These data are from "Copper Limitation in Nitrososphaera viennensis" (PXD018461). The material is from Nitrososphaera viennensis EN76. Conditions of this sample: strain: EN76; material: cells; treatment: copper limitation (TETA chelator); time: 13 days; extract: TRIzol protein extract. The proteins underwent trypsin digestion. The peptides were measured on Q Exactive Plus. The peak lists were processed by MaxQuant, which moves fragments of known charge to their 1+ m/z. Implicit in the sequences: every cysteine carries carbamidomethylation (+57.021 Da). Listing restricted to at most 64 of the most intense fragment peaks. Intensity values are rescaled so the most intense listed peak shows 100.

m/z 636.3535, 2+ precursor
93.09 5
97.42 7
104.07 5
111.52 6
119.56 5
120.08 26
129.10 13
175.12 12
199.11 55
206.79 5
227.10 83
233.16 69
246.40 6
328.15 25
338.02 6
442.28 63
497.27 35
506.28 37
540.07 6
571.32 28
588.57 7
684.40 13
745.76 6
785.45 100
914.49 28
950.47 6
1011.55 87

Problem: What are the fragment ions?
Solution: {"175.12": "y1 +R", "442.28": "y4 +PAV", "571.32": "y5 +E", "684.40": "y6 +L", "785.45": "y7 +T", "914.49": "y8 +E", "1011.55": "y9 +P", "506.28": "y9 2+", "497.27": "y9-H2O 2+", "233.16": "a2", "199.11": "PE-CO internal", "227.10": "PE internal", "328.15": "PET internal", "120.08": "Imm-F"}

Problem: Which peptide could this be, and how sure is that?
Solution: FIPETLEPAVR, 0.99

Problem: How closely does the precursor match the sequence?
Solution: +0.2 ppm, based on a calculated m/z of 636.3533.

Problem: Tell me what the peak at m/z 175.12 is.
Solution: The annotation at m/z 175.12 is y1, which stands for the last residue (R), charge 1+.